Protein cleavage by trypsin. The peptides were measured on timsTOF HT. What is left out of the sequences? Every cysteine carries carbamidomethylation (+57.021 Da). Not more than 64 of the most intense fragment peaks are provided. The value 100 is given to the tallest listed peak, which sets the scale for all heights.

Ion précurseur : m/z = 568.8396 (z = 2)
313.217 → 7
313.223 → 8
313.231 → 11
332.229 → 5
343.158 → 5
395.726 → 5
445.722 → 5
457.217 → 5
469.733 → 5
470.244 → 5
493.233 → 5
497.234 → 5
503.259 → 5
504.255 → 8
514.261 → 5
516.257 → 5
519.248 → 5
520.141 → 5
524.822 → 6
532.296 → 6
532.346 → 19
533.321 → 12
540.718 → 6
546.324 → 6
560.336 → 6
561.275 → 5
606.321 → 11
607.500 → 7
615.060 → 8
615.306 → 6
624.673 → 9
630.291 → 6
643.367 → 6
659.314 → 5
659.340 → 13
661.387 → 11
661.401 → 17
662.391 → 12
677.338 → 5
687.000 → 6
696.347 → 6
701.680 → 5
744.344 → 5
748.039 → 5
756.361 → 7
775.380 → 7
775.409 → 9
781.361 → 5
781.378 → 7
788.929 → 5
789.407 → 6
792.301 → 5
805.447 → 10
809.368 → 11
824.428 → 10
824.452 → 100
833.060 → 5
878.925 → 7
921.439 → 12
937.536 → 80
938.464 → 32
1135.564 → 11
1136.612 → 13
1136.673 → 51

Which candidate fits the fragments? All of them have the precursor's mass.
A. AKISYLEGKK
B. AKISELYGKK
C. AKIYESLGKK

C

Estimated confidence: near certain
Ions assigned:
mz,ion
313.223,b3
332.229,y3
493.233,int(IYES)
532.346,y5
533.321,y9 2+
661.387,y6
805.447,b7
824.452,y7
937.536,y8
1136.673,parent